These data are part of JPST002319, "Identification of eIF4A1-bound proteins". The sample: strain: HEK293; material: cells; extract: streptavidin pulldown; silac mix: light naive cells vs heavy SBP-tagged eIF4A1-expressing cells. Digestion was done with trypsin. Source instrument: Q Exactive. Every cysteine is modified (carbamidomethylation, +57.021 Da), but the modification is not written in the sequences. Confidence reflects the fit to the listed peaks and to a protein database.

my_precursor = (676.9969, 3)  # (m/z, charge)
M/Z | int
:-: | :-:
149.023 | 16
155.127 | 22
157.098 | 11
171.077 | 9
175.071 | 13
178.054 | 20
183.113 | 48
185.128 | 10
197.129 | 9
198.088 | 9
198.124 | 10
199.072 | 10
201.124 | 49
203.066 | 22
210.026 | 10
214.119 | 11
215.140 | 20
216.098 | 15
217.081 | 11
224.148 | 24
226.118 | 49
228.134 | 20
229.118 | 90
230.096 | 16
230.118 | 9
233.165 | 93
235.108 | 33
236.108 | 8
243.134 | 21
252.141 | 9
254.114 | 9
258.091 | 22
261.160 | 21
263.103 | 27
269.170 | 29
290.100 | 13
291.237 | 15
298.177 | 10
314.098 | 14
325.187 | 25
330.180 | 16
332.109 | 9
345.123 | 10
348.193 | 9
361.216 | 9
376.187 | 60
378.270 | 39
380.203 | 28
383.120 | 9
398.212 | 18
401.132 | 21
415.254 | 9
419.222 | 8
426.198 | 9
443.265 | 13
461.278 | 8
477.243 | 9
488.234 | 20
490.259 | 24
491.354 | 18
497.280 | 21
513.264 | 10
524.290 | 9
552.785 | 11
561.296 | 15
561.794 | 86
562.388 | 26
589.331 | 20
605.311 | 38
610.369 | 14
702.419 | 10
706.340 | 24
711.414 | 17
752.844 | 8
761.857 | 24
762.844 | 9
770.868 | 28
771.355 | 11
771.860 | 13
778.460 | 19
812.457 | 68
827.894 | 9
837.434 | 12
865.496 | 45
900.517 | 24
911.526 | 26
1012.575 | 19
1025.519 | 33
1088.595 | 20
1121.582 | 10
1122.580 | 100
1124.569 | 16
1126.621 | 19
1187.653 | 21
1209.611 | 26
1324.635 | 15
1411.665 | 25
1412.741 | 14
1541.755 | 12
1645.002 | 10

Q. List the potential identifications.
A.
1) LDFIESDSPCSSEALSK(+8.01)K(+8.01), 99%

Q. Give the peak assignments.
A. y1 155.13, a2 201.12, b2 229.12, SDS internal 290.10, y2 291.24, ESD-18 internal 314.10, ESD internal 332.11, SPC internal 345.12, a3 348.19, b3 376.19, y3 378.27, y4 491.35, y9^2 513.26, y10-18^2 552.79, y10^2 561.79, y5 562.39, y11^2 605.31, y13^2 706.34, y14-18^2 761.86, y14^2 770.87, y7 778.46, y8 865.50, y9 1025.52, y10 1122.58, y11 1209.61, y12 1324.64, y13 1411.67